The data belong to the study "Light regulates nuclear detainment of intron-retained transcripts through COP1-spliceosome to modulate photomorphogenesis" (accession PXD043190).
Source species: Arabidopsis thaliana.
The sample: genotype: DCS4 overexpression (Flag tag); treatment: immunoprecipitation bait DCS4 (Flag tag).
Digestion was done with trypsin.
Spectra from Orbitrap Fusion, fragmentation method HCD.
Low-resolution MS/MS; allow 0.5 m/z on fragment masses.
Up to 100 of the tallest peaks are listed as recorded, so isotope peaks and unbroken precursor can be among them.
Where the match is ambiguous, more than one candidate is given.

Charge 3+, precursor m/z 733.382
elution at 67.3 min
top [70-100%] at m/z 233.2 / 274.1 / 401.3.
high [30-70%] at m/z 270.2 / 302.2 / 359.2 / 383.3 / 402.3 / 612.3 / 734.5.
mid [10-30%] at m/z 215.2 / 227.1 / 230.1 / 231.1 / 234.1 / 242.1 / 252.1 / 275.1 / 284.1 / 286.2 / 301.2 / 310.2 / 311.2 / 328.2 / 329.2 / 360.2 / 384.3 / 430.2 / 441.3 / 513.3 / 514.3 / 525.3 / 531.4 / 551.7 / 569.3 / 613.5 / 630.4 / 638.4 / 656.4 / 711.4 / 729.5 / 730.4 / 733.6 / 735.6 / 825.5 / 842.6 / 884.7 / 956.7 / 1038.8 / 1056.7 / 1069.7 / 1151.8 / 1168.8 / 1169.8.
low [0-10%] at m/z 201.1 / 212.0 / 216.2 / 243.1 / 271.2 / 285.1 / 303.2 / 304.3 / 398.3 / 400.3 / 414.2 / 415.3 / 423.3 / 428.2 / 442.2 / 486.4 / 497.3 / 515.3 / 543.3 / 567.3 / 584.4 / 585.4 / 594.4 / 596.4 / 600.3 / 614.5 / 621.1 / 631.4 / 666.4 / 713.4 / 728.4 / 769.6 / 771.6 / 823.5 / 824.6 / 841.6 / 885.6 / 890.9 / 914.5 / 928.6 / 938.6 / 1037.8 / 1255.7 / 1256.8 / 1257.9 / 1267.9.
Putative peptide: DWGATVVNADLSKPETIPATL (high, 99%)
Modifications: none | Molecular formula: C98H156N24O33 | Theoretical neutral mass: 2197.1267 Da | Share of listed intensity explained: 47% | Bond coverage: 13 of 20 | Residues whose order the peaks leave open: D1-W2, N8-A9, S12-K13, P14-I17, T20-L21
Peak assignments:
y2+	233.2
a2+	274.1
b2-H2O+	284.1
y3-H2O+	286.2
b2+	302.2
y3+	304.3
b3+	359.2
b3+ isotope	360.2
y4-H2O+	383.3
y4-H2O+ isotope	384.3
y4+	401.3
y4+ isotope	402.3
b4+	430.2
b5-H2O+	513.3
b5-H2O+ isotope	514.3
b5+	531.4
y11++	585.4
b6-H2O+	612.3
b6-H2O+ isotope	613.5
b6+	630.4
b6+ isotope	631.4
b7-H2O+	711.4
b7+	729.5
b8-H2O+ or y16-H2O++	825.5
y8+	841.6
b9+	914.5
y10+	1056.7